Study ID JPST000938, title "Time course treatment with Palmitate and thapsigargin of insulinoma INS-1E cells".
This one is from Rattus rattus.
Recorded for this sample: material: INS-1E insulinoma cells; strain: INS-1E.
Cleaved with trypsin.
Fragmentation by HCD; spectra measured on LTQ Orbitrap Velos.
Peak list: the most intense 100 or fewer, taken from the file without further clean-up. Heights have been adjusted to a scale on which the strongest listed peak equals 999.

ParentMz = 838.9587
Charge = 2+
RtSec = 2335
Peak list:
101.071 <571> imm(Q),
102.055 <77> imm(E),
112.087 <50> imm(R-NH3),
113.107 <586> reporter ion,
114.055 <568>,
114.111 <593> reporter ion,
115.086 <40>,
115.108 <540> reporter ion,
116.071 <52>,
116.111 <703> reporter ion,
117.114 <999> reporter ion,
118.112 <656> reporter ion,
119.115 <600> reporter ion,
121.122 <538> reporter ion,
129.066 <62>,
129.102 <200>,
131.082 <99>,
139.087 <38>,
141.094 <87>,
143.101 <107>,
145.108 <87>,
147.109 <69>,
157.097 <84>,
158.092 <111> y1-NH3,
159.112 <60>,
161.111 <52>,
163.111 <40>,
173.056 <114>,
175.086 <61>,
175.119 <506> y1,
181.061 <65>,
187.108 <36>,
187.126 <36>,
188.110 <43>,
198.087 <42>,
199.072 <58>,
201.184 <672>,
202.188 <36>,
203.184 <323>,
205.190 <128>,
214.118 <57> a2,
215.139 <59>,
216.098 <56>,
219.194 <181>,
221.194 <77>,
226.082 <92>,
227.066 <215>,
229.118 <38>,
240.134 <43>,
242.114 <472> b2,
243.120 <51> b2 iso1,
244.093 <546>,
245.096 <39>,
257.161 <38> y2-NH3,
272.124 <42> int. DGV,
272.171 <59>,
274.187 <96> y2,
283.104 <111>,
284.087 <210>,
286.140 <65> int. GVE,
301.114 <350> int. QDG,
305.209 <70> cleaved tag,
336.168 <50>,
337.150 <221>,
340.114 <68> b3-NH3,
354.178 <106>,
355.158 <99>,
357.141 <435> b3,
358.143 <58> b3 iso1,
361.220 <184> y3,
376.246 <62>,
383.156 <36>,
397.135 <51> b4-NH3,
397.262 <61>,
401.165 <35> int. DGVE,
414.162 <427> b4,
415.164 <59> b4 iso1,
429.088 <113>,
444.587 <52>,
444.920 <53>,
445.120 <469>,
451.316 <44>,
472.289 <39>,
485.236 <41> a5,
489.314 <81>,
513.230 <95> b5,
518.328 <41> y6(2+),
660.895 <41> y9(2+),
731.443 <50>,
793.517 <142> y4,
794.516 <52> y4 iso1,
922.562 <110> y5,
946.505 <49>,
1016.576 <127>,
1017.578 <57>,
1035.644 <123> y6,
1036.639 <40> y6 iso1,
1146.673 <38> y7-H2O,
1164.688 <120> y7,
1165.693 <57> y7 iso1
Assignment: (ac)-AQDGVELEK(itraq8)SVR (99%)
Mods: acetylation on the N-terminus and an iTRAQ 8-plex tag on K9; Elemental formula: C64[13C]7H121N20[15N]O25; Theoretical neutral mass: 1675.9048 Da; Mass error: -1.1 ppm; Bond coverage: 10 of 11; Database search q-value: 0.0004; Neutral mass: 1675.903 Da; Residues whose order the peaks leave open: A1-Q2